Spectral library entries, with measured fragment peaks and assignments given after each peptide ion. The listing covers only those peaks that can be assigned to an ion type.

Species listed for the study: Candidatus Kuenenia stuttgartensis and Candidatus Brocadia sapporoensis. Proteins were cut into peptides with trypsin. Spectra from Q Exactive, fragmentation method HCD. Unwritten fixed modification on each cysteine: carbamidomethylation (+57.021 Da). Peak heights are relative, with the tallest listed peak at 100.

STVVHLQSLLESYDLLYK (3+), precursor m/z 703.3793
    129.102 : 32 y1-18
    130.086 : 22 y1-17
    136.075 : 74 imm(Y)
    147.112 : 46 y1
    161.092 : 33 a2
    171.076 : 14 b2-18
    173.128 : 35 internal TV-28
    189.086 : 36 b2
    199.180 : 16 internal LL-28
    201.123 : 29 internal TV
    215.138 : 26 internal LE-28
    223.107 : 25 internal SY-28
    223.155 : 11 internal HL-28
    227.175 : 17 internal LL
    229.118 : 18 internal DL
    237.134 : 18 internal VH
    243.133 : 33 internal LE
    251.102 : 15 internal SY
    251.149 : 26 internal HL
    270.144 : 29 b3-18
    279.097 : 19 internal YD
    288.154 : 14 b3
    292.165 : 13 y2-18
    310.175 : 100 y2
    336.202 : 22 internal VVH
    342.201 : 20 internal DLL
    350.218 : 14 internal VHL
    366.129 : 69 internal SYD
    379.208 : 16 internal HLQ
    392.180 : 22 internal YDL
    423.259 : 50 y3
    479.212 : 32 internal SYDL
    495.171 : 17 internal ESYD
    496.286 : 18 a5
    524.281 : 50 b5
    536.343 : 39 y4
    609.370 : 12 a6
    637.365 : 51 b6
    651.370 : 39 y5
    765.423 : 51 b7
    814.432 : 28 y6
    834.445 : 76 b8-18
    852.455 : 72 b8
    901.464 : 70 y7
    947.528 : 58 b9-18
    965.539 : 31 b9
    1012.496 : 19 y8-18
    1030.506 : 57 y8
    1078.623 : 11 b10
    1143.590 : 22 y9
Match confidence: 99%

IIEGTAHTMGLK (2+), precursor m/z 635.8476
    102.056 : 8 imm(E)
    110.072 : 23 imm(H)
    129.103 : 40 y1-18
    130.087 : 18 y1-17
    143.119 : 4 internal GL-28
    147.113 : 20 y1
    159.077 : 4 internal GT
    171.113 : 4 internal GL
    199.181 : 100 a2
    215.140 : 10 internal IE-28
    227.176 : 27 b2
    239.115 : 4 internal HT
    243.135 : 6 internal IE
    317.220 : 6 y3
    448.258 : 8 y4
    458.240 : 5 y9(2+)
    513.756 : 6 y10-18(2+)
    522.761 : 6 y10(2+)
    549.310 : 14 y5
    570.301 : 5 y11-18(2+)
    686.372 : 11 y6
    757.397 : 5 y7
    915.474 : 18 y9
    1026.506 : 9 y10-18
    1044.519 : 27 y10
    1157.588 : 4 y11
Match confidence: 99%

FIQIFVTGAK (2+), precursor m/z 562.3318
    84.045 : 16 imm(Q-17)
    84.082 : 21 imm(K-17)
    86.097 : 100 imm(L/I)
    101.072 : 17 imm(Q)
    120.081 : 60 imm(F)
    129.066 : 3 internal GA
    129.103 : 30 y1-18
    130.087 : 7 y1-17
    147.113 : 12 y1
    159.077 : 11 internal TG
    200.140 : 7 y2-18
    201.124 : 7 y2-17
    214.155 : 5 internal IQ-28
    233.166 : 32 a2
    242.151 : 6 internal IQ
    261.161 : 7 b2
    275.172 : 6 y3
    376.221 : 14 y4
    389.220 : 5 b3
    423.251 : 4 y8-18(2+)
    475.291 : 5 y5
    622.359 : 8 y6
    735.443 : 7 y7
    846.479 : 4 y8-17
    863.498 : 6 y8
Match confidence: 99%

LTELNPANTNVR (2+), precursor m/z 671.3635
    102.056 : 18 imm(E)
    175.120 : 41 y1
    187.145 : 16 a2
    197.129 : 44 b2-18
    215.140 : 23 b2
    257.163 : 6 y2-17
    283.143 : 6 internal NPA
    326.171 : 24 b3-18
    344.182 : 18 b3
    386.211 : 11 y7(2+)
    603.324 : 6 y5
    674.357 : 10 y6
    754.383 : 6 y7-17
    771.414 : 100 y7
    885.460 : 35 y8
    998.536 : 12 y9
Match confidence: 99%

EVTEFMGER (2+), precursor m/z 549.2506
    84.045 : 26 imm(E-18)
    102.056 : 28 a1
    104.054 : 10 imm(M)
    120.081 : 61 imm(F)
    158.093 : 8 y1-17
    175.120 : 46 y1
    201.124 : 100 a2
    211.108 : 11 b2-18
    229.118 : 18 b2
    312.157 : 13 b3-18
    361.185 : 29 y3
    492.225 : 24 y4
    639.294 : 37 y5
    768.333 : 11 y6
    869.385 : 29 y7
Match confidence: 99%

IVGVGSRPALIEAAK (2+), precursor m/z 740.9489
    102.056 : 12 imm(E)
    129.103 : 100 y1-18
    130.087 : 52 y1-17
    147.113 : 62 y1
    185.165 : 56 a2
    200.140 : 14 y2-18
    201.124 : 20 y2-17
    213.161 : 25 b2
    218.150 : 38 y2
    270.182 : 23 b3
    289.188 : 27 y3
    314.174 : 7 internal IEA
    400.222 : 8 y4-18
    418.230 : 15 y4
    684.403 : 7 y14(2+)
    812.492 : 8 y8
    922.581 : 7 a10
    950.572 : 17 b10
    1035.666 : 10 a11
    1063.657 : 9 b11
    1263.728 : 17 b13
    1268.750 : 21 y13
    1334.784 : 10 b14
Match confidence: 99%